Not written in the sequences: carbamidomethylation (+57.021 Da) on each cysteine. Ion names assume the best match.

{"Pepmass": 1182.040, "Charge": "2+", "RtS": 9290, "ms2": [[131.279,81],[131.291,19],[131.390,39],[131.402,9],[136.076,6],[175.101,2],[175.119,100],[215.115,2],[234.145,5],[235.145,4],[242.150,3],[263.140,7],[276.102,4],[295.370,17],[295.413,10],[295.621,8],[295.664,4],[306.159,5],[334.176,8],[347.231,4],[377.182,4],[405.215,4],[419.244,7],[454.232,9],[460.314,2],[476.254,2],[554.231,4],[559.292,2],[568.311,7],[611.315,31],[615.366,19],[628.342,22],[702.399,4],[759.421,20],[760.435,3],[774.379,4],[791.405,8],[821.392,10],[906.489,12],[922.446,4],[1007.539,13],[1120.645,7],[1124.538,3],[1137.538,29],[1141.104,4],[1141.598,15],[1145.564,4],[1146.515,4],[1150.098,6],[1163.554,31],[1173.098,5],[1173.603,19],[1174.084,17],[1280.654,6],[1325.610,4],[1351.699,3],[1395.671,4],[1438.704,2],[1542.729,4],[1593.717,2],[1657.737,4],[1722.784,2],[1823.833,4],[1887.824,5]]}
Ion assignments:
* 175.119 = y1+
* 306.159 = y2+
* 419.244 = y3+
* 615.366 = y5+
* 702.399 = y6+
* 759.421 = y7+
* 906.489 = y8+
* 1007.539 = y9+
* 1280.654 = y11+
* 1395.671 = y12+
* 1542.729 = y13+
* 1657.737 = y14+
* 1887.824 = y16+
* 263.140 = b2+
* 334.176 = b3+
* 405.215 = b4+
* 476.254 = b5+
* 1722.784 = y15-CH4SO+
* 1823.833 = y16-CH4SO+
* 559.292 = b6-H2O+
* 235.145 = a2+
* 377.182 = internal YAAA
* 136.076 = Imm-Y
First choice: VYAAATEDM(+15.99)DCLTFGSPVLMR
Confidence: almost certain
Lower-ranked matches: -
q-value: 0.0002; Measured neutral mass: 2362.065 Da; Residues the ladder does not order: V1-Y2, T6-E7, C11-L12, P17-V18

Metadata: Sample details: organism: Gallus gallus; fraction: high-pH fraction 7. Proteins were cut into peptides with trypsin. Acquisition details: instrument Q Exactive, fragmentation HCD.